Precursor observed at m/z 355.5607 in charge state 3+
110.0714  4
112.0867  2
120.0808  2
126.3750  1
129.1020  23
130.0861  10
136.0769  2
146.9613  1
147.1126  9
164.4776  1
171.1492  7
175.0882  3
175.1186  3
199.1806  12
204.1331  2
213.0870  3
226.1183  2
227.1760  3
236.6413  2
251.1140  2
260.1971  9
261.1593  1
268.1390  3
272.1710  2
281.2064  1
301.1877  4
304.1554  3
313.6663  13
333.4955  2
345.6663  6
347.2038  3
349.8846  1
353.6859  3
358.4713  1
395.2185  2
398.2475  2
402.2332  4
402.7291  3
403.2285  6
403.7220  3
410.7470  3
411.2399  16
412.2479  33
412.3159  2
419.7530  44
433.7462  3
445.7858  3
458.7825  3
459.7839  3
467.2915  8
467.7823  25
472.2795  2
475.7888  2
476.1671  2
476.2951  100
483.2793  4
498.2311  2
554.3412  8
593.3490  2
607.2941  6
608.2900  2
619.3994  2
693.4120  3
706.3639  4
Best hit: LLQRPRPGK (99%)
Modified residues: none
Formula: C47H85N17O11
Share of listed intensity explained: 59%
Cleavages seen: 6 of 8
Stretches of unproven order: Q3-R4, P5-R6
Peak labels:
110.0714  4 <?>
112.0867  2 <Imm-R-NH3>
120.0808  2 <?>
126.3750  1 <?>
129.1020  23 <y1-H2O>
130.0861  10 <y1-NH3>
136.0769  2 <?>
146.9613  1 <?>
147.1126  9 <y1>
164.4776  1 <?>
171.1492  7 <?>
175.0882  3 <?>
175.1186  3 <?>
199.1806  12 <a2>
204.1331  2 <y2>
213.0870  3 <?>
226.1183  2 <?>
227.1760  3 <b2>
236.6413  2 <?>
251.1140  2 <?>
260.1971  9 <?>
261.1593  1 <?>
268.1390  3 <?>
272.1710  2 <?>
281.2064  1 <?>
301.1877  4 <y3>
304.1554  3 <?>
313.6663  13 <?>
333.4955  2 <?>
345.6663  6 <?>
347.2038  3 <?>
349.8846  1 <precursor-NH3 3+>
353.6859  3 <?>
358.4713  1 <?>
395.2185  2 <?>
398.2475  2 <int. LQR>
402.2332  4 <?>
402.7291  3 <?>
403.2285  6 <?>
403.7220  3 <?>
410.7470  3 <?>
411.2399  16 <y7-NH3 2+>
412.2479  33 <?>
412.3159  2 <?>
419.7530  44 <y7 2+>
433.7462  3 <?>
445.7858  3 <?>
458.7825  3 <?>
459.7839  3 <b8 2+>
467.2915  8 <?>
467.7823  25 <y8-NH3 2+>
472.2795  2 <?>
475.7888  2 <?>
476.1671  2 <?>
476.2951  100 <y8 2+>
483.2793  4 <?>
498.2311  2 <?>
554.3412  8 <y5>
593.3490  2 <?>
607.2941  6 <?>
608.2900  2 <?>
619.3994  2 <?>
693.4120  3 <y6-NH3>
706.3639  4 <?>

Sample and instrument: Species listed for the study: Homo sapiens and Mus musculus. Sample conditions: strain: C57BL/6; material: cerebellum; genotype: wild type; extract: whole tissue lysate (8 M urea); method: Orbitrap Exploris 480. The proteins underwent trypsin digestion. These are HCD spectra.